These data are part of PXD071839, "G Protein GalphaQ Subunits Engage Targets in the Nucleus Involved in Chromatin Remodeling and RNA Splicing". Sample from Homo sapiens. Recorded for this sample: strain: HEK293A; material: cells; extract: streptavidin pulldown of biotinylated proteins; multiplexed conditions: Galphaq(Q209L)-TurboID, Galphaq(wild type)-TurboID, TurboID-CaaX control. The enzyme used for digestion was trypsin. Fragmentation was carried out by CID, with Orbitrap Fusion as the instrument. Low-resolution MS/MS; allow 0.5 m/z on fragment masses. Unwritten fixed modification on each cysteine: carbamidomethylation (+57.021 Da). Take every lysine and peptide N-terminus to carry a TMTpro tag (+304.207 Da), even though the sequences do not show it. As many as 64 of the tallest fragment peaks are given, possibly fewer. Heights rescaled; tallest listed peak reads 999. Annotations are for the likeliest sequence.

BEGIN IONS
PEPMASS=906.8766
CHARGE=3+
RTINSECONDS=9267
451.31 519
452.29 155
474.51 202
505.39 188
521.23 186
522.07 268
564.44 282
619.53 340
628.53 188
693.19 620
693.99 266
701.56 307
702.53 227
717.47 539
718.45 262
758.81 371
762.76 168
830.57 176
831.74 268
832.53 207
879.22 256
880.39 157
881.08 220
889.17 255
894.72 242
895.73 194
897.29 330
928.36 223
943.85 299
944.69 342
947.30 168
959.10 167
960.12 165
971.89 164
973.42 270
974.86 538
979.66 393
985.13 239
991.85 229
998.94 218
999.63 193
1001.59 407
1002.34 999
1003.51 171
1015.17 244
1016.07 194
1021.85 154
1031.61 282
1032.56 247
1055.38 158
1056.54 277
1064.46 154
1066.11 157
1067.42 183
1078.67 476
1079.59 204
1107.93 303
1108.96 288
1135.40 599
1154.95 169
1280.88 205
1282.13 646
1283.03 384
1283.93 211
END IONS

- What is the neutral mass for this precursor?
  From (m/z − 1.00728) × 3 we get 2717.608 Da.

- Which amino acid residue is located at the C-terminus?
  K = lysine.

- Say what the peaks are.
  451.31 y1 +K, 564.44 y2 +L, 701.56 y3 +H, 830.57 y4 +E, 1056.54 y6 +LL, 1001.59 y14^2, 1107.93 y16^2 +PD, 505.39 b2 +SL, 717.47 b4 +PD, 928.36 b6 +PN, 628.53 b9^2 +LIT, 758.81 b11^2 +FL, 619.53 b9-18^2, 693.19 b10-18^2, 452.29 y1 isotope, 718.45 b4 isotope

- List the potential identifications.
  SLPDPNLITFLFLLEHLK (confidence 99%)

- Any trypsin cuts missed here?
  None.

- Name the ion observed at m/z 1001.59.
  The peak at m/z 1001.59 belongs to y14^2, i.e. the last 14 residues (PNLITFLFLLEHLK), charge 2+.

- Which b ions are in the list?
  b2, b4, b6, b9 and b11.

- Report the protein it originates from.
  Active breakpoint cluster region-related protein (ABR, Q12979), residues 763 to 780.